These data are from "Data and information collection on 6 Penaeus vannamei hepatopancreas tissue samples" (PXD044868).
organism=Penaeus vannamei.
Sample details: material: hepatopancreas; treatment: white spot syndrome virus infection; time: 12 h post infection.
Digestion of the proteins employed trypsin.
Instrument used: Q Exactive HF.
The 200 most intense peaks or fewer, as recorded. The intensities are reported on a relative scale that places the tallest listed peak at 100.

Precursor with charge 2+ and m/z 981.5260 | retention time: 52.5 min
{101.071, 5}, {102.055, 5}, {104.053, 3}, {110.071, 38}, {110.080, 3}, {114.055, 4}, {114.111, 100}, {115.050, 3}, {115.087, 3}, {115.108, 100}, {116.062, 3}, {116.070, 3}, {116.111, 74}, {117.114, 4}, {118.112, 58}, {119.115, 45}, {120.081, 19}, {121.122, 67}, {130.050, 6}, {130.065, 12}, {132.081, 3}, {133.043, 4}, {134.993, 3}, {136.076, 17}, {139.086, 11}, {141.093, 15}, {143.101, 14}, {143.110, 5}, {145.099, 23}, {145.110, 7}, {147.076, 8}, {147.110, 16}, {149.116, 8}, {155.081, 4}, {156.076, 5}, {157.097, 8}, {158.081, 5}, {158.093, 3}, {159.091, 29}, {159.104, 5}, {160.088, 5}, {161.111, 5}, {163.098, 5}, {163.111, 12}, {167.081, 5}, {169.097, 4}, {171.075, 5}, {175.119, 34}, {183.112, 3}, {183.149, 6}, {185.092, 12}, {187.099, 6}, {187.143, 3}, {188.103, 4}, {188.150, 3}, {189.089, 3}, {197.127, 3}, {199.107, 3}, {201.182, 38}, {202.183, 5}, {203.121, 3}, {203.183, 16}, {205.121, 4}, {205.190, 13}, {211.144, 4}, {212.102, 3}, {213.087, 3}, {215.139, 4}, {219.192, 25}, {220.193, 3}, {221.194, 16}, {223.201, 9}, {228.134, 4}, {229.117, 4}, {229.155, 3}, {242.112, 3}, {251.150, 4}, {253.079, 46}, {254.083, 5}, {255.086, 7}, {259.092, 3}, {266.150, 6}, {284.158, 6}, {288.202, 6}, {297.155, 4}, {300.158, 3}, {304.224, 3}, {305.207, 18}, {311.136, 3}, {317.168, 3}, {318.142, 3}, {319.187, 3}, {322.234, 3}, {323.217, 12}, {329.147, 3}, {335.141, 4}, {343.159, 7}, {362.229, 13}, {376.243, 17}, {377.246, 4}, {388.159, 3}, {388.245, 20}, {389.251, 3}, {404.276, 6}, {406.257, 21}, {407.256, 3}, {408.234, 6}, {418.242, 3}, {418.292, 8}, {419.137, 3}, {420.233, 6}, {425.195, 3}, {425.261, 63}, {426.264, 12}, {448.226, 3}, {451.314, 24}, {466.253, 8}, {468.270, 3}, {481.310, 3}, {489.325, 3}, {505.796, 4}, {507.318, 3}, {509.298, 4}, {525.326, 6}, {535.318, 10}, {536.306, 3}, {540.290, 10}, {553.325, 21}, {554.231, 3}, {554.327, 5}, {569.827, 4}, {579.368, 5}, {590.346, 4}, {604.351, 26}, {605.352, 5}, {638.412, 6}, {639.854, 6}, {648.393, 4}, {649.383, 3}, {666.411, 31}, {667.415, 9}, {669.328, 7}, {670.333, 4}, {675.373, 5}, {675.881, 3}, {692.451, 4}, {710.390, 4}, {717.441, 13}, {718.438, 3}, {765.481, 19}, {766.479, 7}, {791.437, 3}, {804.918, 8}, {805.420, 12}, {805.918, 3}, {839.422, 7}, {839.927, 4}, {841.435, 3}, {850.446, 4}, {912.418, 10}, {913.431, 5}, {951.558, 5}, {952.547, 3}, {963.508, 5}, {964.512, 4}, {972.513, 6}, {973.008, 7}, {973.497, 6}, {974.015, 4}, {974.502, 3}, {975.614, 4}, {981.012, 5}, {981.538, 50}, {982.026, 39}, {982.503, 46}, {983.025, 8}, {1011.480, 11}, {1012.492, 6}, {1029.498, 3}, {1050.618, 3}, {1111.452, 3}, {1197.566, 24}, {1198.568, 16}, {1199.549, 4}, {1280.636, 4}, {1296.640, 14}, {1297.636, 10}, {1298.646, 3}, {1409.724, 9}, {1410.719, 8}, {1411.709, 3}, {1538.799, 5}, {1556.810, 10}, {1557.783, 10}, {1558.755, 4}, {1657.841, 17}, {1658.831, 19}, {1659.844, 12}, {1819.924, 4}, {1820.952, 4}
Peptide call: [iTRAQ8plex]-TFLVWVNEEDHLR - almost certain
Mods: an iTRAQ 8-plex tag on the N-terminus | Elemental formula: C83[13C]7H136N23[15N]O25 | Error: +3.1 ppm | Bonds covered: 11 of 12 | Observed mass: 1961.037 Da
Ions assigned:
175.119: y1
288.202: y2
425.261: y3
540.290: y4
669.328: y5
912.418: y7
1011.480: y8
1197.566: y9
1296.640: y10
1409.724: y11
406.257: b1
553.325: b2
666.411: b3
765.481: b4
951.558: b5
1050.618: b6
158.093: y1-NH3
408.234: y3-NH3
535.318: b2-H2O
648.393: b3-H2O
525.326: a2
638.412: a3
972.513: p-H2O^2
343.159: int VNE
102.055: imm(E)
110.071: imm(H)
159.091: imm(W)
114.111: reporter ion
115.108: reporter ion
116.111: reporter ion
117.114: reporter ion
118.112: reporter ion
119.115: reporter ion
121.122: reporter ion
426.264: y3+i
554.327: b2+i
667.415: b3+i
670.333: y5+i
766.479: b4+i
973.008: p-H2O^2+i
1012.492: y8+i
1198.568: y9+i
1297.636: y10+i
1298.646: y10+2i
1410.719: y11+i